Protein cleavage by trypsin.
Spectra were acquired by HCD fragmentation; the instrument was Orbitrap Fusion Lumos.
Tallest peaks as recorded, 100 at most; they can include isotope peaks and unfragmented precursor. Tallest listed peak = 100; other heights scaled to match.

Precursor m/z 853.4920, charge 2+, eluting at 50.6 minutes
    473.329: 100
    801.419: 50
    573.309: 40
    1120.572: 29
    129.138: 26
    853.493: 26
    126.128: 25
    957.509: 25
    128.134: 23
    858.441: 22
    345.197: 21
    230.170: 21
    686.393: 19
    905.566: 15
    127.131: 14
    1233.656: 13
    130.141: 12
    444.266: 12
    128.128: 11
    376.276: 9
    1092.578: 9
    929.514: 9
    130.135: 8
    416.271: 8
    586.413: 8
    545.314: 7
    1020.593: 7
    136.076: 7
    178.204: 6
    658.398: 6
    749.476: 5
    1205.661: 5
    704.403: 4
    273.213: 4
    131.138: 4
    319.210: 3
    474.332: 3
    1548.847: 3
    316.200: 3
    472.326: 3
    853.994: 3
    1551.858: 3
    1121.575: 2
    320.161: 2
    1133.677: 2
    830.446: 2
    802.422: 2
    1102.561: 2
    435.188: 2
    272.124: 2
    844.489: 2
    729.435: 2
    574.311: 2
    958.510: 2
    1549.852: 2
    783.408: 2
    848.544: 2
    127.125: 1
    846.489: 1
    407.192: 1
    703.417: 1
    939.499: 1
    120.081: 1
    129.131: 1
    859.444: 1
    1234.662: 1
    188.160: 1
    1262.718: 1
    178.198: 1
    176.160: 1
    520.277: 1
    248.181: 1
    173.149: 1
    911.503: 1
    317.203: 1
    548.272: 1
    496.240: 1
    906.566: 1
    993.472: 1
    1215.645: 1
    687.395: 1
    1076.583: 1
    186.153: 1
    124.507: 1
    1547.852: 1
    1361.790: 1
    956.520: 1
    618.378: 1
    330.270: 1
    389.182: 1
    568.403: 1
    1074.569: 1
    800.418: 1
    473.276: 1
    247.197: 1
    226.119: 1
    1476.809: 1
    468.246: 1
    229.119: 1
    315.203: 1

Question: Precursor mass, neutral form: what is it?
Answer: Result 1704.969 Da; calc: (m/z − 1.00728) × 2.

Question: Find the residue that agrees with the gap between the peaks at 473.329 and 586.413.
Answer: Delta = 113.084; match: leucine or isoleucine (L/I) (residue mass 113.084).

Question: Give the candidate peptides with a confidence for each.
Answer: [TMT6plex]-DVELN[Deamidated]GVYIPK[TMT6plex]
Estimated confidence: very high, 99%

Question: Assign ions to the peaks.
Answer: y1 at 376.276; y2 at 473.329; y3 at 586.413; y4 at 749.476; y5 at 848.544; y6 at 905.566; y7 at 1020.593; y8 at 1133.677; y9 at 1262.718; y10 at 1361.790; b1 at 345.197; b2 at 444.266; b3 at 573.309; b4 at 686.393; b5 at 801.419; b6 at 858.441; b7 at 957.509; b8 at 1120.572; b9 at 1233.656; y3-H2O at 568.403; b5-H2O at 783.408; b7-H2O at 939.499; b8-H2O at 1102.561; b9-H2O at 1215.645; a2 at 416.271; a3 at 545.314; a4 at 658.398; a6 at 830.446; a7 at 929.514; a8 at 1092.578; a9 at 1205.661; precursor-H2O²⁺ at 844.489; precursor²⁺ at 853.493; int(VE) at 229.119; int(N[Deamidated]GV) at 272.124; int(GVY) at 320.161; int(N[Deamidated]GVY) at 435.188; int(VYIP) at 473.276; imm(Y) at 136.076; tag ion at 230.170; tag reporter at 126.128; tag reporter at 127.125; tag reporter at 127.131; tag reporter at 128.128; tag reporter at 128.134; tag reporter at 129.131; tag reporter at 129.138; tag reporter at 130.135; tag reporter at 130.141; tag reporter at 131.138; y2 13C at 474.332; b3 13C at 574.311; b4 13C at 687.395; b5 13C at 802.422; precursor²⁺ 13C at 853.994; b6 13C at 859.444; y6 13C at 906.566; b7 13C at 958.510; b8 13C at 1121.575; b9 13C at 1234.662

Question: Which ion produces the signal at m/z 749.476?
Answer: Peak m/z 749.476 -> y4: the last 4 residues (YIPK), charge 1+.

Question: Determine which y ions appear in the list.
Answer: y1, y2, y3, y4, y5, y6, y7, y8, y9 and y10.

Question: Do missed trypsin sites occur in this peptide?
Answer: Missed sites: 0.

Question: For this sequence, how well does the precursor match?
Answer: The error is -0.5 ppm relative to the theoretical m/z of 853.4925.